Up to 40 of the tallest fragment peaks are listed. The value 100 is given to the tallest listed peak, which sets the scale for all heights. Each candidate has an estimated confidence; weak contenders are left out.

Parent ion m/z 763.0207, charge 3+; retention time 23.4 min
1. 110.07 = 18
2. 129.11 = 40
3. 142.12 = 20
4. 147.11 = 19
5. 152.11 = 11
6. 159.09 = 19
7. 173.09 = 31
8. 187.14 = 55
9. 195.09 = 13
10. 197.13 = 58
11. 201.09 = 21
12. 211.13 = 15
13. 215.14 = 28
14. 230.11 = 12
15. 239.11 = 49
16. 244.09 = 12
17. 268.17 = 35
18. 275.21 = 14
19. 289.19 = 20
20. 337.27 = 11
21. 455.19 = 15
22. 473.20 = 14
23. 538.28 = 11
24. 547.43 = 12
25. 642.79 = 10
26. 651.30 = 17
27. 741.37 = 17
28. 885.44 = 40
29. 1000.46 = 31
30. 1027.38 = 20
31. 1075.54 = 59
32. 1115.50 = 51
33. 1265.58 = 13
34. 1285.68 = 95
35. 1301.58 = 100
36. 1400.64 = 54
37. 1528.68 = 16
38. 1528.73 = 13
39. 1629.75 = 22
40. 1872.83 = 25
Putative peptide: LTAEGGETGAVWDDGSHDDVKK
Posterior probability: 0.99
PTMs: none
Calculated mass: 2286.0400 Da
Precursor mass error: +0.1 ppm
Backbone bonds with an ion: 11 of 21
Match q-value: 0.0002
Source protein: Jacalin-related lectin 34 (JAL34, O04310)
Residues: 409-430
Order not fixed by the main ion series: L1-T2, A3-E4, G5-E7, G9-A10, G15-V20
Matched peaks:
ion	m/z
y1	147.11
y2	275.21
y8	885.44
y9	1000.46
y10	1115.50
y11	1301.58
y11^2	651.30
y12	1400.64
y14	1528.68
y15	1629.75
y18	1872.83
b2	215.14
b2-18	197.13
b3-18	268.17
internal TA	173.09
internal AE	201.09
internal TGA	230.11
internal EGG	244.09
imm(H)	110.07

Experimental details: This sample is of Arabidopsis thaliana origin. Conditions of this sample: extract: anti-GFP immunoprecipitation. Digest: trypsin. The measurements were made on Orbitrap Exploris 480.